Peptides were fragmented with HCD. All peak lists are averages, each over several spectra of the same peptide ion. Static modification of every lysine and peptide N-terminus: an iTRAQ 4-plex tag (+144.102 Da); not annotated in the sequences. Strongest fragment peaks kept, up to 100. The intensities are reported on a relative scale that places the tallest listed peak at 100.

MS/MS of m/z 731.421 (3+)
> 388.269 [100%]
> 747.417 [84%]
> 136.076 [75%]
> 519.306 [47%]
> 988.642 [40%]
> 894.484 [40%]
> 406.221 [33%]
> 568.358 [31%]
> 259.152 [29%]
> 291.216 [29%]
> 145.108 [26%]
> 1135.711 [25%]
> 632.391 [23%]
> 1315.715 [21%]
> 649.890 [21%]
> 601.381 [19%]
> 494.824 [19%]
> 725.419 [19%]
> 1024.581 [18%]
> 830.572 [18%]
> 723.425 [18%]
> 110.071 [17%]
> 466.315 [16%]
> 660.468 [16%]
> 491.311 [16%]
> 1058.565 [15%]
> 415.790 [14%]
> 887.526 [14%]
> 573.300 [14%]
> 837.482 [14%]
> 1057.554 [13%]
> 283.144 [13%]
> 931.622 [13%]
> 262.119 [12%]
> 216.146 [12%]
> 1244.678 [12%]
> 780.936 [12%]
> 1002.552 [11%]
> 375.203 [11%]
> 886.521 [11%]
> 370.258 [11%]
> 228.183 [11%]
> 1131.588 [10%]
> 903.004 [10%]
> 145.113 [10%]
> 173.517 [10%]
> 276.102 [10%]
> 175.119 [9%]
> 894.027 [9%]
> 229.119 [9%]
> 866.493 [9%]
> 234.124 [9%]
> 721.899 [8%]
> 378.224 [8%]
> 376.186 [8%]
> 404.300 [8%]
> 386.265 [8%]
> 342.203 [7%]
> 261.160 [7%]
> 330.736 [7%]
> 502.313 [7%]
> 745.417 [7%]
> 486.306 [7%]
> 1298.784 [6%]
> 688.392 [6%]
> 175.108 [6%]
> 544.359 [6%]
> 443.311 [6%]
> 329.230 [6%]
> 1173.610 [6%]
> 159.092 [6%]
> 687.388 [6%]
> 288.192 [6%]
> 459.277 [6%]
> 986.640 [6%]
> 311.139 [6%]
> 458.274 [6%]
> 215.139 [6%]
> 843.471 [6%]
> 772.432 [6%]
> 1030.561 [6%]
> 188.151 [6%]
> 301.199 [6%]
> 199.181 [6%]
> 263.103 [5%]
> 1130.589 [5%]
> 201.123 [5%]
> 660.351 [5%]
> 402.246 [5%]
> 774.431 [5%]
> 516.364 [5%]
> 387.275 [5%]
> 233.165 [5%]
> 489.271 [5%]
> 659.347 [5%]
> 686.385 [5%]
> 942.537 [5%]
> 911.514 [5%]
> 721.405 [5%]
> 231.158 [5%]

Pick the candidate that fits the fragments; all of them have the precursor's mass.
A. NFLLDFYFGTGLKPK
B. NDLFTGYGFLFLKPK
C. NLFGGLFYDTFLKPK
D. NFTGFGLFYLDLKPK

NFLLDFYFGTGLKPK, labeled A. Matching b and y ions: 27 for A, 7 for B, 9 for C and 10 for D.

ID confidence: 99%
Annotation:
- 291.216: y1
- 388.269: y2
- 660.468: y3
- 330.736: y3++
- 387.275: y4++
- 830.572: y5
- 415.790: y5++
- 931.622: y6
- 466.315: y6++
- 988.642: y7
- 494.824: y7++
- 1135.711: y8
- 568.358: y8++
- 1298.784: y9
- 649.890: y9++
- 723.425: y10++
- 780.936: y11++
- 837.482: y12++
- 894.027: y13++
- 259.152: b1
- 406.221: b2
- 519.306: b3
- 632.391: b4
- 747.417: b5
- 894.484: b6
- 1057.554: b7
- 903.004: b13++
- 370.258: y2-H2O
- 486.306: y7-NH3++
- 772.432: y11-NH3++
- 231.158: a1
- 378.224: a2
- 491.311: a3
- 866.493: a6
- 725.419: parent-H2O+++
- 201.123: int(LD-CO)
- 229.119: int(LD)
- 233.165: int(FL-CO)
- 261.160: int(FL)
- 263.103: int(DF)
- 283.144: int(FY-CO)
- 311.139: int(FY)
- 342.203: int(LLD)
- 376.186: int(LDF)
- 443.311: int(GLK)
- 489.271: int(FLLD)
- 544.359: int(TGLK)
- 136.076: Y immonium
- 145.108: tag ion
- 1058.565: b7 iso1